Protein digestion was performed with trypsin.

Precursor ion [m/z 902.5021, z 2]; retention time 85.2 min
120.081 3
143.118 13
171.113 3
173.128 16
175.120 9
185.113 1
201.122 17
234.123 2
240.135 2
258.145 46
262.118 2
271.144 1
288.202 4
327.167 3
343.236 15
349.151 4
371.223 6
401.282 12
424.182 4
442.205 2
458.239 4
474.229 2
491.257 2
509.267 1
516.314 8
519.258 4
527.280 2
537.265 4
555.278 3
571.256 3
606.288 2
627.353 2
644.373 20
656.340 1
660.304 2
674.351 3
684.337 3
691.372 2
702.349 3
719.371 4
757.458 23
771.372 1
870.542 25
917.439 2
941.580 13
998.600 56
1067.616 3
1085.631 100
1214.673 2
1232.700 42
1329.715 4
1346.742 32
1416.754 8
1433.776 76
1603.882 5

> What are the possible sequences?
SLGISNFSGALIQDLLR - almost certain, 99%

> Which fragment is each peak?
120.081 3 imm. F
143.118 13 internal LG-CO
171.113 3 internal LG
173.128 16 a(2)+
175.120 9 y(1)+
185.113 1 n/a
201.122 17 b(2)+
234.123 2 internal NF-CO
240.135 2 b(3)-H2O+
258.145 46 b(3)+
262.118 2 internal NF
271.144 1 n/a
288.202 4 y(2)+
327.167 3 n/a
343.236 15 n/a
349.151 4 internal SNF
371.223 6 n/a
401.282 12 n/a
424.182 4 n/a
442.205 2 n/a
458.239 4 n/a
474.229 2 n/a
491.257 2 n/a
509.267 1 n/a
516.314 8 y(4)+
519.258 4 n/a
527.280 2 n/a
537.265 4 n/a
555.278 3 b(6)-NH3+
571.256 3 n/a
606.288 2 n/a
627.353 2 y(5)-NH3+
644.373 20 y(5)+
656.340 1 n/a
660.304 2 n/a
674.351 3 n/a
684.337 3 n/a
691.372 2 n/a
702.349 3 b(7)-NH3+
719.371 4 b(7)+
757.458 23 y(6)+
771.372 1 n/a
870.542 25 y(7)+
917.439 2 b(10)-NH3+
941.580 13 y(8)+
998.600 56 y(9)+
1067.616 3 y(10)-H2O+
1085.631 100 y(10)+
1214.673 2 n/a
1232.700 42 y(11)+
1329.715 4 y(12)-NH3+
1346.742 32 y(12)+
1416.754 8 y(13)-NH3+
1433.776 76 y(13)+
1603.882 5 y(15)+

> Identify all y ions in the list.
y1, y2, y4, y5, y6, y7, y8, y9, y10, y11, y12, y13 and y15.